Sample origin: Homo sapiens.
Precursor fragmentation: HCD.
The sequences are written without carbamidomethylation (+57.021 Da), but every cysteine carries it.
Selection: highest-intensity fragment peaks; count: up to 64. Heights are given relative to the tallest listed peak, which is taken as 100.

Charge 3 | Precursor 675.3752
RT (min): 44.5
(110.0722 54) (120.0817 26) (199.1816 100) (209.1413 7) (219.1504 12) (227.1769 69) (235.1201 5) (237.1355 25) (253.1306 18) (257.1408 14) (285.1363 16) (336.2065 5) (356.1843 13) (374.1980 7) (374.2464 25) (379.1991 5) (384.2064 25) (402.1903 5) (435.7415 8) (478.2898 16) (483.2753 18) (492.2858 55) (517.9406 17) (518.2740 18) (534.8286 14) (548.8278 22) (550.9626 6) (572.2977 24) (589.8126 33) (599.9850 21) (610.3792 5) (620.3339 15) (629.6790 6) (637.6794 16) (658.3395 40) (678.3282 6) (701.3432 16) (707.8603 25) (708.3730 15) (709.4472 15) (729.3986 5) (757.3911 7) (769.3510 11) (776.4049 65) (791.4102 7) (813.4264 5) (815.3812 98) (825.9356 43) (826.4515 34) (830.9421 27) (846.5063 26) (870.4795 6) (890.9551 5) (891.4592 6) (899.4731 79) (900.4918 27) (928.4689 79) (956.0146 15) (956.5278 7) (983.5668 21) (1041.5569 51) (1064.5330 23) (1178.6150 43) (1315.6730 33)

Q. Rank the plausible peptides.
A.
1) LLFVHVHHLINEYRPH, probability 0.99

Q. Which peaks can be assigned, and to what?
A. {"199.1816": "a2+", "815.3812": "y6+", "928.4689": "y7+", "899.4731": "y14++", "227.1769": "b2+", "776.4049": "y12++", "492.2858": "b8++", "110.0722": "imm. H", "1041.5569": "y8+", "1178.6150": "y9+", "825.9356": "y13++", "658.3395": "y10++", "589.8126": "y9++", "1315.6730": "y10+", "120.0817": "imm. F", "846.5063": "b7+", "384.2064": "int FVH", "374.2464": "b3+", "237.1355": "int VH", "572.2977": "y4+", "548.8278": "b9++", "983.5668": "b8+", "599.9850": "y14+++", "483.2753": "b8-H2O++", "253.1306": "y2+", "701.3432": "y5+", "637.6794": "y15+++", "709.4472": "b6+", "956.0146": "y15++", "374.1980": "int HVH", "209.1413": "int VH-CO", "891.4592": "y14-NH3++ iso1", "550.9626": "y13+++", "235.1201": "y2-H2O+", "610.3792": "b5+", "890.9551": "y14-NH3++", "336.2065": "int VHV"}